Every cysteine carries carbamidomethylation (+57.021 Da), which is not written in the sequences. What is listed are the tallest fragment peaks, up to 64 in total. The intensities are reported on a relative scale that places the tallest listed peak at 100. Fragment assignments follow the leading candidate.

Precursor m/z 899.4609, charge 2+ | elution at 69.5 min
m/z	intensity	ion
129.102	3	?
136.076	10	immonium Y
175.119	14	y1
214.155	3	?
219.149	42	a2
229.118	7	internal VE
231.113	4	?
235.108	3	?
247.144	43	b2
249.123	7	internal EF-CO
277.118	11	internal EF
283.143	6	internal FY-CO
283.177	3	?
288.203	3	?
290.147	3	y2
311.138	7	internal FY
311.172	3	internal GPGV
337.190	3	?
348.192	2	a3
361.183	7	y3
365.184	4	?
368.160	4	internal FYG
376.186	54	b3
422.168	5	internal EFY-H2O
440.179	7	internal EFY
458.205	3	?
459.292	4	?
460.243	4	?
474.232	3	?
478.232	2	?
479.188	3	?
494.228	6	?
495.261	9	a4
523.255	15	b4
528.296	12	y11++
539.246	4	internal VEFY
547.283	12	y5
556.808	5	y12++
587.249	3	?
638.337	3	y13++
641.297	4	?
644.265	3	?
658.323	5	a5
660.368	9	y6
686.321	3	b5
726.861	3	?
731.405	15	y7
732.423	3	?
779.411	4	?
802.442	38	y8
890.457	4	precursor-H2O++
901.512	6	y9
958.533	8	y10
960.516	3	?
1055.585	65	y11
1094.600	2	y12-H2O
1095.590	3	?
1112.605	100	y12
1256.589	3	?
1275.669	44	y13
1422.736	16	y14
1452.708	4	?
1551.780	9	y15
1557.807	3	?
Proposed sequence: FVEFYGPGVAALSVADR
P(correct): 99%
PTMs: none
Elemental formula: C84H124N20O24
Mass error: -1.4 ppm
Intensity explained: 88%
Measured neutral mass: 1796.907 Da

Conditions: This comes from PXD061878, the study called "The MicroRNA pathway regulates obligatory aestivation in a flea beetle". organism=Psylliodes chrysocephalus. Recorded for this sample: material: whole body, adult females (pool of 4). The digest was prepared with trypsin. Acquired on Q Exactive with HCD.